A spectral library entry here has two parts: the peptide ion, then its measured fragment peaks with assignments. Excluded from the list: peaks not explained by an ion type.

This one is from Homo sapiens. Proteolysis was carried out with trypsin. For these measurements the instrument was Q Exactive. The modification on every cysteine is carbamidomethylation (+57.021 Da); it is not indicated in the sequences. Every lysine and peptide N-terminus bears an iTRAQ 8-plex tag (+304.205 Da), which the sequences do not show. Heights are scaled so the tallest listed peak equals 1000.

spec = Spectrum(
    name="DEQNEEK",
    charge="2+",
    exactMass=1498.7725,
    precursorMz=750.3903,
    msms={
    102.055: (28, "Imm-E"),
    420.237: (1000, "b(1)"),
    451.316: (248, "y(1)"),
    521.284: (120, "a(2)"),
    549.279: (283, "b(2)"),
    580.359: (73, "y(2)"),
    677.341: (259, "b(3)"),
    709.404: (27, "y(3)"),
    741.378: (82, "precursor-H2O++"),
    791.380: (184, "b(4)"),
    823.443: (68, "y(4)"),
    892.428: (68, "a(5)"),
    920.420: (185, "b(5)"),
    951.509: (30, "y(5)"),
    1021.465: (30, "a(6)"),
    1031.459: (36, "b(6)-H2O"),
    1049.469: (179, "b(6)"),
    1080.543: (72, "y(6)")
}
)
Reliability: 99%

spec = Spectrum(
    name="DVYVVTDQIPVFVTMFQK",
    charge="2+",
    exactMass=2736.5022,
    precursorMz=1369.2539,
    msms={
    136.076: (56, "Imm-Y"),
    169.134: (143, "int PV-CO"),
    197.128: (183, "int PV"),
    276.134: (47, "int FQ"),
    305.210: (222, "whole tag"),
    344.197: (78, "int PVF"),
    420.237: (1000, "b(1)"),
    451.316: (480, "y(1)"),
    491.313: (63, "a(2)"),
    519.308: (380, "b(2)"),
    654.366: (195, "a(3)"),
    682.368: (621, "b(3)"),
    726.450: (139, "y(3)"),
    753.439: (86, "a(4)"),
    781.439: (478, "b(4)"),
    880.504: (263, "b(5)"),
    958.533: (45, "y(5)"),
    1096.573: (179, "b(7)"),
    1224.632: (168, "b(8)"),
    1337.722: (81, "b(9)"),
    1400.795: (80, "y(9)")
}
)
Reliability: 99%

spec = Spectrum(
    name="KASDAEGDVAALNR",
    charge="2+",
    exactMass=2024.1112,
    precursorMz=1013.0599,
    msms={
    112.087: (52, "Imm-R-NH3"),
    158.092: (51, "y(1)-NH3"),
    175.119: (583, "y(1)"),
    272.135: (135, "y(2)-NH3"),
    289.162: (58, "y(2)"),
    305.209: (377, "whole tag"),
    402.246: (51, "y(3)"),
    473.281: (140, "y(4)"),
    544.318: (147, "y(5)"),
    626.367: (61, "y(6)-NH3"),
    643.388: (1000, "y(6)"),
    691.868: (306, "b(8)++"),
    709.509: (54, "a(1)"),
    737.505: (470, "b(1)"),
    741.396: (189, "b(9)++"),
    776.922: (114, "b(10)++"),
    808.535: (124, "b(2)"),
    815.431: (169, "y(8)"),
    1004.548: (58, "precursor-NH3++"),
    1010.603: (223, "b(4)"),
    1015.519: (633, "y(10)"),
    1217.573: (196, "y(12)"),
    1288.623: (343, "y(13)"),
    1382.710: (157, "b(8)")
}
)
Reliability: 99%